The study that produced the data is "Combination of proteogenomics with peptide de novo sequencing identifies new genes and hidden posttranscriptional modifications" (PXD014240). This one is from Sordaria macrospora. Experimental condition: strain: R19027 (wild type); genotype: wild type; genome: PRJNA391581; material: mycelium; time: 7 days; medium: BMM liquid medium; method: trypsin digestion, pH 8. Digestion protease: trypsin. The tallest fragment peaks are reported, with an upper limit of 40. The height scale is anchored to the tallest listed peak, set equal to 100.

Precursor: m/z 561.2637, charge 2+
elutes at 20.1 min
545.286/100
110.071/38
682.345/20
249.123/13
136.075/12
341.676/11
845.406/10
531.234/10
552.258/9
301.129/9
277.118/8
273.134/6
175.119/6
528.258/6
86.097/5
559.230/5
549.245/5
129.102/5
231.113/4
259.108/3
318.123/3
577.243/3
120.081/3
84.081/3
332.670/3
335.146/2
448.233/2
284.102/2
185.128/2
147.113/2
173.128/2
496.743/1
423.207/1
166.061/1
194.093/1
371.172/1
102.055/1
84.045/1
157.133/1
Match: EFYHPIC(cam)R - firm, 99%
Elemental formula: C51H72N14O13S
Calculated mass: 1120.5124 Da
Error: +0.4 ppm
Bonds covered: 7 of 7
From protein: Leukotriene A(4) hydrolase (SMACR_06601, A0A8S9A0U2)
Measured neutral mass: 1120.513 Da
Order taken from the database: none
Assigned peaks:
  84.05 E-H2O immonium
  86.10 L/I immonium
  102.06 a1+
  110.07 H immonium
  120.08 F immonium
  136.08 Y immonium
  175.12 y1+
  249.12 a2+
  259.11 b2-H2O+
  273.13 YH-CO internal
  277.12 b2+
  301.13 YH internal
  318.12 y2-NH3+
  335.15 y2+
  341.68 y5++
  371.17 PIC(cam) internal
  423.21 y6++
  448.23 y3+
  496.74 y7++
  528.26 y4-NH3+
  545.29 y4+
  549.25 a4+
  552.26 parent-H2O++
  559.23 b4-H2O+
  577.24 b4+
  682.35 y5+
  845.41 y6+